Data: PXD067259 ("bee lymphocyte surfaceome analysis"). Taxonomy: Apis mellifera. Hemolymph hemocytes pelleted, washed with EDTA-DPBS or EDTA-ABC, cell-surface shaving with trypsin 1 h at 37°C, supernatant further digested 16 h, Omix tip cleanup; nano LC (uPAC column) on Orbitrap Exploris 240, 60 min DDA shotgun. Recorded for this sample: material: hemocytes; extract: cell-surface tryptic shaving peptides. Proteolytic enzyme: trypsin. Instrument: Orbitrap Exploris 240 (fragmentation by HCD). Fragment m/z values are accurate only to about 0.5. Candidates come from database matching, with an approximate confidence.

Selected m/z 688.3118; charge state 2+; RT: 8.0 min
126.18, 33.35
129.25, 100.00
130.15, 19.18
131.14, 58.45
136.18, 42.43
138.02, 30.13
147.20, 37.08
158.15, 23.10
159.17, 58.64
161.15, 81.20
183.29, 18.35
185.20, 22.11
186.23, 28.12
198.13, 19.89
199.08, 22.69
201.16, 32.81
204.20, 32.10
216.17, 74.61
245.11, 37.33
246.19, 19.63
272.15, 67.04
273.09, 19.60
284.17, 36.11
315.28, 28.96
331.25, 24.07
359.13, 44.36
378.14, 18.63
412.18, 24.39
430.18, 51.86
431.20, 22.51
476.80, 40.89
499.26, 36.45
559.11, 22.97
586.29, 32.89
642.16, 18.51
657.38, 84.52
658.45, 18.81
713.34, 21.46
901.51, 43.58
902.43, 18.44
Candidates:
#1 SASKPDAPM(+15.99)NAEAA: near certain, 99%
Modifications: oxidation on M9
Chemical formula: C55H90N16O23S
Theoretical neutral mass: 1374.6085 Da
Precursor error: +0.4 ppm
Share of listed intensity explained: 28%
Bonds covered: 6 of 13
Protein: Neurofilament heavy polypeptide (LOC725960, A0A7M7FZR7)
Position in protein: 38-51
Protein's organism: Apis mellifera
Measured neutral mass: 1374.609 Da
Order not fixed by the main ion series: S1-A2, K4-D6, P8-M9, N10-E12
Explained peaks: y2 161.15, b2 159.17, b3 246.19, b6 586.29, b7 657.38, b9 901.51, a2 131.14, b7 isotope 658.45, b9 isotope 902.43